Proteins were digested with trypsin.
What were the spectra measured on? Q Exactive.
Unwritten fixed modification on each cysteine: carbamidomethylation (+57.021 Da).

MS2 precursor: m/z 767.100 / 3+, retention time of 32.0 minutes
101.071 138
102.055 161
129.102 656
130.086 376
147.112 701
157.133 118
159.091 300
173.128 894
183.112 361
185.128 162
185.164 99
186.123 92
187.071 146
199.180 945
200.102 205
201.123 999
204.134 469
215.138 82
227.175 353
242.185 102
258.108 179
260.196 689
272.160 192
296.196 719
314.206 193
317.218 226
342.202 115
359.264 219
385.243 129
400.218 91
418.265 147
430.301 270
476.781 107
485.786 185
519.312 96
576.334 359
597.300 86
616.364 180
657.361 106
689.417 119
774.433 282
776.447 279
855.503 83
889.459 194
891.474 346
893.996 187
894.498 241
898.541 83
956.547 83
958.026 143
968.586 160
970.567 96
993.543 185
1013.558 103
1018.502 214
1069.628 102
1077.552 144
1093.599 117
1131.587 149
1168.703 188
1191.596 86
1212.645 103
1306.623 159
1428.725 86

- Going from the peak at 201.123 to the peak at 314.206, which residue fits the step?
  Subtraction gives 113.083, which matches the residue mass of leucine or isoleucine (L/I) (113.084).

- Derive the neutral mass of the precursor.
  The neutral mass is 2298.278 Da, from (m/z − 1.00728) × 3.

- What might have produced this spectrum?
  {"ISLAQSLTRVVIEDGTGEAVLK": "99%"}

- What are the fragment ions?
  * 147.112 = y1 +K
* 260.196 = y2 +L
* 359.264 = y3 +V
* 430.301 = y4 +A
* 616.364 = y6 +GE
* 774.433 = y8 +GT
* 889.459 = y9 +D
* 1018.502 = y10 +E
* 1131.587 = y11 +I
* 893.996 = y17²⁺
* 958.026 = y18²⁺ +Q
* 993.543 = y19²⁺ +A
* 1093.599 = y21²⁺ +SL
* 201.123 = b2 +IS
* 314.206 = b3 +L
* 385.243 = b4 +A
* 970.567 = b9
* 485.786 = b9²⁺
* 1069.628 = b10 +V
* 1168.703 = b11 +V
* 129.102 = y1-H2O
* 130.086 = y1-NH3
* 242.185 = y2-H2O
* 1212.645 = y12-H2O
* 183.112 = b2-H2O
* 296.196 = b3-H2O
* 476.781 = b9-H2O²⁺
* 173.128 = a2
* 157.133 = int LA-CO
* 185.128 = int LA
* 187.071 = int GE
* 200.102 = int AQ
* 215.138 = int LT
* 258.108 = int GEA
* 272.160 = int SLA
* 400.218 = int SLAQ
* 101.071 = immonium Q
* 102.055 = immonium E
* 894.498 = y17²⁺ 13C
Apparently also in the isolation window: LLDNWDSLGTTLGK, 2+, precursor 766.90. Ions: y2 204.134, b2 227.175, y3 317.218, b3 342.202, y4 418.265, y5 519.312, y6 576.334, y7 689.417, y8 776.447, y9 891.474, y10 1077.552, y11 1191.596, y12 1306.623